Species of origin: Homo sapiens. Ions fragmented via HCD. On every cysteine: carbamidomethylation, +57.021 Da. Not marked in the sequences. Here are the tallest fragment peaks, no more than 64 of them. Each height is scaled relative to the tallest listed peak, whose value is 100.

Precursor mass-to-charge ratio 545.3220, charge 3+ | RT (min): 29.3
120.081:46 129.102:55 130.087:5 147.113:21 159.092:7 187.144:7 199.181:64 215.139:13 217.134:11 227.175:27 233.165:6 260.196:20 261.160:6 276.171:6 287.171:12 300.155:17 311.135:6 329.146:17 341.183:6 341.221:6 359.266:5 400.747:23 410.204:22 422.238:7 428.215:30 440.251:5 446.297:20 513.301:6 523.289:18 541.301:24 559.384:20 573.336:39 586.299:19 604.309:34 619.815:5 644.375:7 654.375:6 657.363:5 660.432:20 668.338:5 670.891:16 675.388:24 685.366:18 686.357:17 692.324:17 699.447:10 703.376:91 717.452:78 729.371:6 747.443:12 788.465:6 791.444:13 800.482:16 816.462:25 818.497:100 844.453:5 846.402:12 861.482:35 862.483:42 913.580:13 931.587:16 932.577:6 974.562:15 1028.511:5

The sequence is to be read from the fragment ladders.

For the precursor at m/z 545.3220 in charge state 3+, the neutral mass is 1632.944 Da.

y ions in order from the C-terminus, measured from water plus a proton (19.018):
y1 147.113: +128.095 = K
y2 260.196: +113.083 = L/I
y3 359.266: +99.070 = V
y4 446.297: +87.031 = S
y5 559.384: +113.087 = L/I
y6 660.432: +101.048 = T
y7 717.452: +57.020 = G
y8 818.497: +101.045 = T
y9 931.587: +113.090 = L/I
Beyond the last y ion, up to the whole peptide (MH+): 702.36 = an open gap

The b-ion series, read from the N-terminus, with a start of 1.007 (one proton):
b2 276.171: +275.164 = a mass that would fit F + K
b ion 604.309: +328.138 = an open gap
b ion 703.376: +99.067 = V
b ion 816.462: +113.086 = L/I

Reading, N- to C-terminus: [275.164 Da][328.138 Da]VLTGTLSVLK (unresolved stretches are given as masses). I and L are not distinguished.

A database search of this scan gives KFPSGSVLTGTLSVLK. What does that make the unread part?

275.164: KF, 275.163 by calculation
328.138: PSGS, 328.138 by calculation
Peptide mass: 1632.945 Da (calculated).

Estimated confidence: confident, 99%
Peak identities: y1 at 147.113, y2 at 260.196, y3 at 359.266, y4 at 446.297, y5 at 559.384, y6 at 660.432, y7 at 717.452, y8 at 818.497, y9 at 931.587, b2 at 276.171, b6 at 604.309, b7 at 703.376, b8 at 816.462, y1-H2O at 129.102, y1-NH3 at 130.087, y4-NH3(2+) at 215.139, y7-H2O at 699.447, y8-H2O at 800.482, y8-H2O(2+) at 400.747, y9-H2O at 913.580, y14-H2O(2+) at 670.891, b6-H2O at 586.299, b7-H2O at 685.366, b7-NH3 at 686.357, a8 at 788.465, int(PSGS) at 329.146, int(PSGSV) at 428.215, int(PSGSVL) at 541.301, imm. F at 120.081